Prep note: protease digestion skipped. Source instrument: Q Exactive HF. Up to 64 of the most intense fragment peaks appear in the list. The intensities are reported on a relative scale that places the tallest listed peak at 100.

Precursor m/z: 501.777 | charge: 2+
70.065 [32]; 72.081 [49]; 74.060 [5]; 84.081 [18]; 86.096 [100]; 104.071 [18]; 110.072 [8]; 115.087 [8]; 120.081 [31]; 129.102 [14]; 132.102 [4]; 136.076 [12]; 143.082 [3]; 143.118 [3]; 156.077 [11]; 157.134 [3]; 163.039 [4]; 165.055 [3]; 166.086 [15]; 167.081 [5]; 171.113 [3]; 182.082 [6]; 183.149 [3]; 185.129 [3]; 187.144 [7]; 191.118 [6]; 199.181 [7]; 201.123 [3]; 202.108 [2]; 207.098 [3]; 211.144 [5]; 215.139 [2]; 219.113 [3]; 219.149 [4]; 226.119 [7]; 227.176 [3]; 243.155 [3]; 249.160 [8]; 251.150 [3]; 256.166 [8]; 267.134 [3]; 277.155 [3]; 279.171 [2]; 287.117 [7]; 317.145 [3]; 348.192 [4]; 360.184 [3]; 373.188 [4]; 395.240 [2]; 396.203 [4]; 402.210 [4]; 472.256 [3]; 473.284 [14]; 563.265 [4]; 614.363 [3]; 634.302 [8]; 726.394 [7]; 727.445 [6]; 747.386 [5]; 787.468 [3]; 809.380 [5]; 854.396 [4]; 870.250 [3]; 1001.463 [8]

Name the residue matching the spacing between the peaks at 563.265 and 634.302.
The difference is 71.037, which corresponds to alanine (A), residue mass 71.037.

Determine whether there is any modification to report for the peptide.
Negative.

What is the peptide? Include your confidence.
1) AAIIAYLMH (confidence 0.99)

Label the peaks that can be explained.
86.096 -> L/I immonium, 136.076 -> Y immonium, 156.077 -> y1, 634.302 -> y5, 256.166 -> b3, 110.072 -> H immonium, 115.087 -> a2, 287.117 -> y2, 747.386 -> y6, 348.192 -> internal IAY, 563.265 -> y4, 143.082 -> b2

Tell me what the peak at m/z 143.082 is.
The ion observed at m/z 143.082 is b2. It represents the first 2 residues (AA), charge 1+.

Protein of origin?
Serine/threonine/tyrosine-interacting-like protein 1 (STYXL1, Q9Y6J8, Homo sapiens), residues 255 to 263.

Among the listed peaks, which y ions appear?
y1, y2, y4, y5 and y6.

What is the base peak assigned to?
m/z 86.096, ion L/I immonium, the immonium ion of leucine or isoleucine.